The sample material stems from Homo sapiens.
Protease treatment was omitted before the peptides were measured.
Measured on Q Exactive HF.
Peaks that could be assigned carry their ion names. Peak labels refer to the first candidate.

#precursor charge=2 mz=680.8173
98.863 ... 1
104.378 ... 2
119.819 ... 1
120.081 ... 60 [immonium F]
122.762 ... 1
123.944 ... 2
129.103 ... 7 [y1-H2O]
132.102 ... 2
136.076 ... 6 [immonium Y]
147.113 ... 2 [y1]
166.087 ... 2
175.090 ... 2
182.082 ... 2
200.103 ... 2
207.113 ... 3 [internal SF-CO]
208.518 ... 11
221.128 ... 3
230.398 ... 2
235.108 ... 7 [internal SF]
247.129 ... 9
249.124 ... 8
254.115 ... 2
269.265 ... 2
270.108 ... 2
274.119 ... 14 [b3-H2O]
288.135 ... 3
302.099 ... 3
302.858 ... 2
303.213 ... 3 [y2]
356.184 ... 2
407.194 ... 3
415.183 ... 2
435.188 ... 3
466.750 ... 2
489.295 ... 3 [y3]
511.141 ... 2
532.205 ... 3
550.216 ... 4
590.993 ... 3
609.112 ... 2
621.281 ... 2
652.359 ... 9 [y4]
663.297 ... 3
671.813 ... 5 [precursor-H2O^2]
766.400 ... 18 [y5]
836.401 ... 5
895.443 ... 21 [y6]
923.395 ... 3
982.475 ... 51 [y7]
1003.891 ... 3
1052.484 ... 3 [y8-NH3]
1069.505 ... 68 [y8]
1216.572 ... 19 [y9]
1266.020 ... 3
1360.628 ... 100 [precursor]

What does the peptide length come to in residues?
11 amino acid residues.

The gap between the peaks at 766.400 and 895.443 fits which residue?
The difference is 129.043, which corresponds to glutamate (E), residue mass 129.043.

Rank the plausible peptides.
GSFSSENYWRK (99%)

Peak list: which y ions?
y1, y2, y3, y4, y5, y6, y7, y8 and y9.

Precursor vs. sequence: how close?
The mass error is -0.5 ppm, as the calculated m/z is 680.8177.

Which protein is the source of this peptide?
RNA demethylase ALKBH5 (ALKBH5, Q6P6C2), residues 360 to 370.